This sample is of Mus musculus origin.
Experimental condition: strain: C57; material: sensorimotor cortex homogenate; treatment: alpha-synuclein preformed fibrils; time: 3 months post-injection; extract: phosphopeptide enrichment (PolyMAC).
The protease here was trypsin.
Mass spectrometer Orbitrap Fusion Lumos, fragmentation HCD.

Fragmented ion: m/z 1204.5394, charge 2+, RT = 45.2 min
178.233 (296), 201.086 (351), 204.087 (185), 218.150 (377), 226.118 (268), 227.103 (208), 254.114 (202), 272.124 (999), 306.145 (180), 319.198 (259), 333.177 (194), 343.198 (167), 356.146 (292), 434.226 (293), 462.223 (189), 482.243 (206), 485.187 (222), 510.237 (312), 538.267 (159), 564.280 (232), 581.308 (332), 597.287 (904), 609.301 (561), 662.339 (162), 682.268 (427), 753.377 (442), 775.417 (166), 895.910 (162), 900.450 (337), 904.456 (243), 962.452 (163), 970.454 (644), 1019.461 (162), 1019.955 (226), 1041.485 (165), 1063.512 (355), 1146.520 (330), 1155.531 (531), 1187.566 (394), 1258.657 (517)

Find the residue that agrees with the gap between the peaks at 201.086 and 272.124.
The two peaks differ by 71.038; this matches alanine (A), residue mass 71.037.

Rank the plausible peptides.
1. EAAVPEEEGGT(+79.97)PEKEISIEDAK - 99%

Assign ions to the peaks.
y2: 218.15
y3: 333.18
y4: 462.22
y6: 662.34
y7: 775.42
y8: 904.46
y11: 1258.66
y18(2+): 1019.46
b2: 201.09
b3: 272.12
b6: 597.29
y18-H3PO4(2+): 970.45
b3-H2O: 254.11
prec-H3PO4(2+): 1155.53
PE internal: 227.10
PEE internal: 356.15
PEEE internal: 485.19
y18(2+) 13C: 1019.96

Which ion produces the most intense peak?
Assignment for m/z 272.124: b3, i.e. the first 3 residues (EAA), charge 1+.

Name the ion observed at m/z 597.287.
Peak m/z 597.287 -> b6: the first 6 residues (EAAVPE), charge 1+.

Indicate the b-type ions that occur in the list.
b2, b3 and b6.

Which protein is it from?
Ryanodine receptor 2 (Ryr2, E9Q401), residues 1854 to 1875.